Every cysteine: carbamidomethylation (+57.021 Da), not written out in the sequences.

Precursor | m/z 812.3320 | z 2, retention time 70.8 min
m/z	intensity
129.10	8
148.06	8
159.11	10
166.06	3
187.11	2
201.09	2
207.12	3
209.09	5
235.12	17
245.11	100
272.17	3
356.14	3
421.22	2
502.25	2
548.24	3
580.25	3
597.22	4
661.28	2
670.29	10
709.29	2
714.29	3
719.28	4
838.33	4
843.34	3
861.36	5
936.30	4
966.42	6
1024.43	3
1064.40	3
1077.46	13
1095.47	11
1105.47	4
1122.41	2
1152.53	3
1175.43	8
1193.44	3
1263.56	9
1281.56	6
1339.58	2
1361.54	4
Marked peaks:
- 148.06: y1
- 245.11: y2
- 502.25: y4
- 719.28: y11 2+
- 187.11: b2
- 421.22: b4
- 1122.41: b9
- 356.14: y3-H2O
- 1105.47: y9-H3PO4
- 1339.58: y11-H3PO4
- 670.29: y11-H3PO4 2+
- 1024.43: b9-H3PO4
- 1152.53: b10-H3PO4
- 1281.56: b11-H3PO4
- 1361.54: b11-H2O
- 159.11: a2
- 207.12: int PH-CO
- 235.12: int PH
Candidate peptides:
1. SVPHFS[Phospho]EEEKEPE	near certain, 99%
Modifications: phosphorylation on S6
Theoretical neutral mass: 1622.6501 Da
Precursor error: -0.4 ppm
Explained intensity: 64%
Cleavages seen: 5 of 12
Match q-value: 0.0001
From protein: Neuroendocrine protein 7B2 (Scg5, P27682)
Species: Rattus norvegicus
Observed mass: 1622.649 Da
Residues whose order the peaks leave open: S1-V2, P3-H4, F5-E9, K10-E11

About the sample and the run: The study's record names Macaca mulatta and Rattus norvegicus. enzyme=trypsin. Note that the instrument was Q Exactive.